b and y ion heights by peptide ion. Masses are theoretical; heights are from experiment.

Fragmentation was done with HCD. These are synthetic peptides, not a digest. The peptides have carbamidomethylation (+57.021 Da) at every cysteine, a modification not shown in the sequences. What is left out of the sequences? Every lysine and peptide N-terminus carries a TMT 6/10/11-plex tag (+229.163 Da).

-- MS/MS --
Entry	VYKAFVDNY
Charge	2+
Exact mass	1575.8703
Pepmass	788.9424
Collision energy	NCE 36
1281.761;20 [b7]
1248.646;80 [y8]
1166.734;20 [b6]
1085.583;50 [y7]
1067.665;50 [b5]
920.597;50 [b4]
849.560;50 [b3]
698.405;220 [b8²⁺]
641.384;999 [b7²⁺]
583.871;230 [b6²⁺]
534.336;619 [b5²⁺]
492.302;130 [b2]
460.802;320 [b4²⁺]
329.239;280 [b1]
296.124;20 [y2]
182.081;20 [y1]

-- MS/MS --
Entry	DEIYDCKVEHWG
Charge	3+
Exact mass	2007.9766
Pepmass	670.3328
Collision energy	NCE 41
1025.445;120 [b6]
874.440;30 [b10²⁺]
865.414;649 [b5]
805.910;549 [b9²⁺]
768.379;40 [y10²⁺]
750.387;210 [b4]
741.389;490 [b8²⁺]
691.855;999 [b7²⁺]
587.324;829 [b3]
474.240;779 [b2]
399.178;130 [y3]
345.197;250 [b1]
262.119;100 [y2]

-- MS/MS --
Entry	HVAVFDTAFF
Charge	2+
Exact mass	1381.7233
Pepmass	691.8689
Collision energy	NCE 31
1070.583;405 [b8]
999.546;216 [b7]
898.498;297 [b6]
783.471;243 [b5]
636.403;864 [b4]
537.335;405 [b3]
535.795;162 [b8²⁺]
500.277;999 [b7²⁺]
466.298;162 [b2]
449.753;756 [b6²⁺]
392.239;216 [b5²⁺]
367.229;108 [b1]
313.155;621 [y2]
166.086;135 [y1]

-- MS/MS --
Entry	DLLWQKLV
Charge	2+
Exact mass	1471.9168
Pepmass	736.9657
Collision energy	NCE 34
1128.734;160 [y7]
1015.650;240 [y6]
902.566;559 [y5]
885.503;260 [b5]
757.445;300 [b4]
716.487;390 [y4]
678.426;659 [b7²⁺]
621.884;999 [b6²⁺]
588.428;320 [y3]
571.365;779 [b3]
458.281;589 [b2]
345.197;729 [b1]
231.170;50 [y2]

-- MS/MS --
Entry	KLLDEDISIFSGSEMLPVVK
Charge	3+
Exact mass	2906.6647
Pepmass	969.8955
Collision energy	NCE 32
1632.961;30 [b10]
1485.893;50 [b9]
1422.786;80 [y11]
1372.809;50 [b8]
1285.777;40 [b7]
1275.718;100 [y10]
1188.686;100 [y9]
1172.693;50 [b6]
1131.665;50 [y8]
1119.111;120 [b16²⁺]
1062.569;250 [b15²⁺]
997.048;360 [b14²⁺]
932.527;100 [b13²⁺]
915.590;130 [y6]
889.011;80 [b12²⁺]
860.500;130 [b11²⁺]
816.984;230 [b10²⁺]
784.549;130 [y5]
743.450;260 [b9²⁺]
686.908;460 [b8²⁺]
671.465;999 [y4]
643.392;150 [b7²⁺]
586.850;260 [b6²⁺]
529.337;30 [b5²⁺]
475.344;160 [y2]
464.815;70 [b4²⁺]
407.302;20 [b3²⁺]
376.276;290 [y1]
336.236;80 [y4²⁺]

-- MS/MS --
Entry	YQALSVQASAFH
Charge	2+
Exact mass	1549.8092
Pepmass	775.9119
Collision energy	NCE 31
1395.747;190 [b11]
1248.679;130 [b10]
1177.641;110 [b9]
1090.609;80 [b8]
1019.572;110 [b7]
891.514;120 [b6]
792.445;130 [b5]
705.413;130 [b4]
592.329;130 [b3]
532.251;40 [y5]
521.292;60 [b2]
461.214;50 [y4]
393.234;40 [b1]
374.182;80 [y3]
303.145;300 [y2]
156.077;999 [y1]

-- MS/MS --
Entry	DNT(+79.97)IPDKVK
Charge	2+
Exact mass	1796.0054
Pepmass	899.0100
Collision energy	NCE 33
1157.766;300 [y6]
1044.682;999 [y5]
965.418;110 [b6]
832.602;619 [y3]
753.338;50 [b4]
726.915;130 [y8²⁺]
711.376;100 [b8²⁺]
640.254;60 [b3]
579.387;160 [y6²⁺]
522.845;290 [y5²⁺]
475.344;100 [y2]
459.240;170 [b2]
376.276;290 [y1]
345.197;280 [b1]

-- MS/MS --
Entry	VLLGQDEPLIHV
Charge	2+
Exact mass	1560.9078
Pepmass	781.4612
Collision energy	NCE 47
1081.609;30 [b8]
984.556;210 [b7]
855.514;480 [b6]
740.487;130 [b5]
612.428;290 [b4]
555.407;619 [b3]
442.323;999 [b2]
368.229;30 [y3]
329.239;999 [b1]
255.145;779 [y2]

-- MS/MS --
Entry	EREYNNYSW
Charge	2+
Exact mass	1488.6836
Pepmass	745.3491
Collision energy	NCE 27
1285.601;110 [b8]
1198.569;160 [b7]
1131.485;50 [y8]
1035.506;150 [b6]
921.463;60 [b5]
846.342;10 [y6]
644.357;50 [b3]
643.304;999 [b8²⁺]
599.788;659 [b7²⁺]
518.256;370 [b6²⁺]
515.314;30 [b2]
461.235;60 [b5²⁺]
455.193;20 [y3]
359.213;50 [b1]
292.129;290 [y2]
205.097;180 [y1]

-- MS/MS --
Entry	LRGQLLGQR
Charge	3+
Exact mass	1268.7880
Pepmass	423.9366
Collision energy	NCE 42
967.625;10 [b7]
797.519;40 [b5]
771.447;130 [y7]
714.426;30 [y6]
684.435;40 [b4]
586.367;150 [y5]
556.377;280 [b3]
548.345;70 [b8²⁺]
484.316;130 [b7²⁺]
473.283;519 [y4]
464.278;40 [y8²⁺]
399.263;310 [b5²⁺]
360.199;809 [y3]
343.254;210 [b1]
342.721;500 [b4²⁺]
303.178;90 [y2]
278.692;100 [b3²⁺]
250.181;210 [b2²⁺]
237.145;20 [y4²⁺]
175.119;999 [y1]